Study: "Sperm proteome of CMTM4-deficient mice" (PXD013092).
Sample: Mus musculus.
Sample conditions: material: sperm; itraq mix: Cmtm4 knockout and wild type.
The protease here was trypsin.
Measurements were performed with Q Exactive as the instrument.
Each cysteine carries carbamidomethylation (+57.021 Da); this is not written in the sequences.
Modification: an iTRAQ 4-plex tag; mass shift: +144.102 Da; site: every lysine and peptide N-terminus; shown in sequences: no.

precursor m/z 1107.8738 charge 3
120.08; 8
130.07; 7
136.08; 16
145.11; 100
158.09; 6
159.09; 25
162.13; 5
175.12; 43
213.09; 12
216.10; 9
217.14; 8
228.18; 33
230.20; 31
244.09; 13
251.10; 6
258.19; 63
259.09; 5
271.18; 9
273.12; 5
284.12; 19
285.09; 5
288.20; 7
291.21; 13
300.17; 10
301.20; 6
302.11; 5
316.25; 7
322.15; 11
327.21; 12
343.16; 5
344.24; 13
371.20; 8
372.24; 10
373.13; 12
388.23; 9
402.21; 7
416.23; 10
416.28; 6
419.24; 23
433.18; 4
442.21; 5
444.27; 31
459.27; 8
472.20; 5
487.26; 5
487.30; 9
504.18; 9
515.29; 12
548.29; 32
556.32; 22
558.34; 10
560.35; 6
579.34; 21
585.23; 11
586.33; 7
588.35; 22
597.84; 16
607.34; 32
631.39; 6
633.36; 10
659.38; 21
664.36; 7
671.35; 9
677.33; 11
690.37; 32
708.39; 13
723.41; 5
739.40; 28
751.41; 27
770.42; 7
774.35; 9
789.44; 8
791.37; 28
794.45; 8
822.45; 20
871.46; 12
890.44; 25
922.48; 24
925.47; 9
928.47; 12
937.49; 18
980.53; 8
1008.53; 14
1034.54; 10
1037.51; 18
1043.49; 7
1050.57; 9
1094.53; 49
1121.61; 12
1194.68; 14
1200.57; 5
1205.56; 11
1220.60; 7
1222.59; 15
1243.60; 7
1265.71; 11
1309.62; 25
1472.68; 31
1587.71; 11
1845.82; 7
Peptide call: LWYTVDKAPDAWDYSQGFVNEEMIR
How sure: 99%
Mass error: -1.8 ppm
Share of listed intensity explained: 72%
Cleavages seen: 21 of 24
From protein: NADH-cytochrome b5 reductase 3 (Cyb5r3, Q9DCN2)
Order taken from the database: V5-D6, P9-D10, A11-W12
Annotated peaks: 120.08: immonium F, 136.08: immonium Y, 145.11: cleaved tag, 158.09: y1-17, 159.09: immonium W, 175.12: y1, 213.09: int. PD, 216.10: int. SQ, 230.20: a1, 244.09: int. NE, 251.10: int. YS, 258.19: b1, 259.09: int. EE, 271.18: y2-17, 273.12: int. SQG, 284.12: int. APD, 288.20: y2, 302.11: int. WD, 316.25: int. KA-28, 343.16: int. VNE, 344.24: int. KA, 388.23: int. DK, 402.21: y3-17, 416.28: a2, 419.24: y3, 444.27: b2, 459.27: int. DKA, 472.20: int. VNEE, 487.30: int. VDK, 504.18: int. NEEM, 548.29: y4, 556.32: int. DKAP, 558.34: int. VDKA, 579.34: a3, 585.23: int. PDAWD, 588.35: int. TVDK, 597.84: b7^2, 607.34: b3, 633.36: b8^2, 677.33: y5, 690.37: b4-18, 708.39: b4, 739.40: b10^2, 774.35: y6-17, 789.44: b5-18, 791.37: y6, 890.44: y7, 922.48: b6, 925.47: b13^2, 1037.51: y8, 1094.53: y9, 1194.68: b7, 1200.57: y19^2, 1205.56: y10-17, 1222.59: y10, 1265.71: b8, 1309.62: y11, 1472.68: y12, 1587.71: y13